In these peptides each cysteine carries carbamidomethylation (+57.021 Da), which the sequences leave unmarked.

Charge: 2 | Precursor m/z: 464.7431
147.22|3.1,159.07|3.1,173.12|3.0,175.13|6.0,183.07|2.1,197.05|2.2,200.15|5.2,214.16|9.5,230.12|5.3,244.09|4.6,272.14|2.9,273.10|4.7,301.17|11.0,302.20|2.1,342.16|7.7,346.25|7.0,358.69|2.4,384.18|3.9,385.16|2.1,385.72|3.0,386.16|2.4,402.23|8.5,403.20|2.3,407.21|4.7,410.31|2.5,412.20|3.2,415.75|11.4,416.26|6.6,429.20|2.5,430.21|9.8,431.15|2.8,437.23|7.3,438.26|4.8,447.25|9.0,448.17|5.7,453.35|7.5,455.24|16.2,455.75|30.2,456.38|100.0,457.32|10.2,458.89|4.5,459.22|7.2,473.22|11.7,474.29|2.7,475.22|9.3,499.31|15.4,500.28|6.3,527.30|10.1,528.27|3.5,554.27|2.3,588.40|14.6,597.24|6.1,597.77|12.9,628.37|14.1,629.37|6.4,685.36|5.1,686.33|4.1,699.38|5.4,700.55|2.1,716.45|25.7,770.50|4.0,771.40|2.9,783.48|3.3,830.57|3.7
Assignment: SAAATAPSPR
Assignment confidence: confident, 99%
Intensity explained: 30% | Backbone bonds with an ion: 7 of 9 | Protein match: mannose-6-phosphate isomerase (AB1Y20_015158, A0AB34JWY4) | Protein positions: 53-62 | Protein's organism: Prymnesium parvum | Order not fixed by the main ion series: S1-A2, P7-S8
Assignments: b2 at 159.07; y1 at 175.13; b3 at 230.12; y2 at 272.14; a4 at 273.10; b4 at 301.17; y3-NH3 at 342.16; b5-H2O at 384.18; b5 at 402.23; b5 iso1 at 403.20; b6-H2O at 455.24; p-H2O++ at 455.75; b6 at 473.22; b6 iso1 at 474.29; y5 at 527.30; y5 iso1 at 528.27; y6 at 628.37; y7 at 699.38; y7 iso1 at 700.55; y8 at 770.50

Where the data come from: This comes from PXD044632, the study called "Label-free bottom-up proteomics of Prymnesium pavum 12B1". The sample is from Prymnesium parvum. Sample conditions: strain: 12B1; material: lyophilized cell pellet; extract: tryptic peptides (urea/SDS lysate). The protease here was trypsin. MS/MS on Orbitrap Fusion, fragmentation by CID. Low-resolution MS/MS; allow 0.5 m/z on fragment masses.